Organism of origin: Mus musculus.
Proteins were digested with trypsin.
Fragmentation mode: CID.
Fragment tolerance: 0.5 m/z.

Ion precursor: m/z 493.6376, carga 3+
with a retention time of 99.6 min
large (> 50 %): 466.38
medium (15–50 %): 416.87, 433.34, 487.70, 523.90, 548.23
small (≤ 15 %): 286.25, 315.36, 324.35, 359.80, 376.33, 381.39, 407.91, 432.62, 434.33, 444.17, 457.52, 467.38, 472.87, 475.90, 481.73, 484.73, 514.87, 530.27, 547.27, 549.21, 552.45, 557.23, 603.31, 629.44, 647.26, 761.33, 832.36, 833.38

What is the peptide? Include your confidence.
  [TMT6plex]-LFIGTAVDGK[TMT6plex] (prob. 0.99)

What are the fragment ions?
b7(2+) = 466.38, y3 = 548.23, y2 = 433.34, b6(2+) = 416.87, b8(2+) = 523.90, prec-H2O(3+) = 487.70, b6-H2O(2+) = 407.91, b6 = 832.36, y4(2+) = 324.35, b9(2+) = 552.45, y3 isotope = 549.21, b8-H2O(2+) = 514.87, y4 = 647.26, y1 = 376.33, y2 isotope = 434.33, y3-H2O = 530.27, b5 = 761.33, b6 isotope = 833.38

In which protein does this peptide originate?
Plexin-A2 (Plxna2, P70207), residues 182 to 191.

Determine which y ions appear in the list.
y1, y2, y3 and y4.

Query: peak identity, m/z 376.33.
The annotation at m/z 376.33 is y1, which stands for the last residue (K), charge 1+.